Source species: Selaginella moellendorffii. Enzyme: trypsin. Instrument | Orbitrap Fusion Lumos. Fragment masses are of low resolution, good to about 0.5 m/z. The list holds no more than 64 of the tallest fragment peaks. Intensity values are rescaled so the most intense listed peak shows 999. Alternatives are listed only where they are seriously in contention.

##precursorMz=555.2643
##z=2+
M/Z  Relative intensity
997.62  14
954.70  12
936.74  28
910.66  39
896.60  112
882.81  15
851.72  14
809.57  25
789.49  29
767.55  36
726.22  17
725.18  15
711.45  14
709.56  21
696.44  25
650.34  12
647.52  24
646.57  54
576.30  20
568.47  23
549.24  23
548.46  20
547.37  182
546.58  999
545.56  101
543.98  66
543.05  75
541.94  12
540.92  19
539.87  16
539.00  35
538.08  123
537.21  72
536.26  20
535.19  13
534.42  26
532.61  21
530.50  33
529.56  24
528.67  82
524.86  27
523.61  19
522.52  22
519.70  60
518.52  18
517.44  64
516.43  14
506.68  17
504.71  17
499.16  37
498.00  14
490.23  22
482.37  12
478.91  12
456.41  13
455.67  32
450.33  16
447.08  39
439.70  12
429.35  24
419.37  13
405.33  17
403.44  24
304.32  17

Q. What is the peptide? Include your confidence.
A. QATYENVER
Est. probability: 98%

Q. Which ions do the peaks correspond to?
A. 403.44 = y3, 517.44 = y4, 518.52 = y4+i, 546.58 = prec-H2O^2, 576.30 = b5-NH3, 646.57 = y5, 647.52 = y5+i, 789.49 = b7-NH3, 809.57 = y6, 910.66 = y7

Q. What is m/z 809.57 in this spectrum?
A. m/z 809.57 is assigned as y6, that is, the last 6 residues (YENVER), charge 1+.

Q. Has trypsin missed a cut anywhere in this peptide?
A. No missed cleavages.